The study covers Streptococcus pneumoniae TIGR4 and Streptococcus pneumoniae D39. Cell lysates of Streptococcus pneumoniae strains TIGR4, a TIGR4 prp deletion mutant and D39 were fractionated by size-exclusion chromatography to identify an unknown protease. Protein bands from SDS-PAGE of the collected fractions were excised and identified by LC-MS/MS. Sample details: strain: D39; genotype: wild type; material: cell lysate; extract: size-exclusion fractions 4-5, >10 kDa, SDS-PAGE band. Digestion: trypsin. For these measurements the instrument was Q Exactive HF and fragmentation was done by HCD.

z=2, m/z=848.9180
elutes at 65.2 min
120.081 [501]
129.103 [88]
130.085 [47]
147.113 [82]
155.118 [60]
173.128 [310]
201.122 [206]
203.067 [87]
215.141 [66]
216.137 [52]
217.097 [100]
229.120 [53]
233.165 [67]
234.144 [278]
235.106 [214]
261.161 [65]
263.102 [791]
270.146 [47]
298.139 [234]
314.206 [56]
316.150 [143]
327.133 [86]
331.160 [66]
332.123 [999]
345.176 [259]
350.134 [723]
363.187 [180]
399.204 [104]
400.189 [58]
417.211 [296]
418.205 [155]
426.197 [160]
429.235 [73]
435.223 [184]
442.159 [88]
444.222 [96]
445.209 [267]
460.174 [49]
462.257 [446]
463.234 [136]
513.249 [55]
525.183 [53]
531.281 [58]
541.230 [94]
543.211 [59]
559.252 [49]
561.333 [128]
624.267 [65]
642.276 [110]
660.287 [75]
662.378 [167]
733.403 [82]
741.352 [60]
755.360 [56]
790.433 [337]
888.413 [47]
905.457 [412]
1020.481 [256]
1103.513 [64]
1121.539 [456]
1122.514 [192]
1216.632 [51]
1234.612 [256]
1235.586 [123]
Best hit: FDSILTDN[Deamidated]GATVVESK, probability 0.99
Mods: deamidation on N8
Formula: C73H117N17O29
Monoisotopic mass: 1695.8203 Da
Bond coverage: 14 of 15
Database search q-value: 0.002
From protein: Small ribosomal subunit protein bS6 (rpsF, Q04JK8)
Measured neutral mass: 1695.821 Da
Order taken from the database: F1-D2
Explained peaks: y1 147.11, y2 234.14, y3 363.19, y4 462.26, y5 561.33, y6 662.38, y7 733.40, y8 790.43, y9 905.46, y10 1020.48, y11 1121.54, y12 1234.61, b2 263.10, b3 350.13, b12 1235.59, y1-H2O 129.10, y1-NH3 130.09, y2-H2O 216.14, y3-H2O 345.18, y9-H2O^2 444.22, y11-H2O 1103.51, b3-H2O 332.12, b4-H2O 445.21, a2 235.11, SI-CO internal 173.13, SI internal 201.12, DS internal 203.07, LT internal 215.14, VE internal 229.12, DSI-H2O internal 298.14, SIL internal 314.21, DSI internal 316.15, DSIL internal 429.24, F immonium 120.08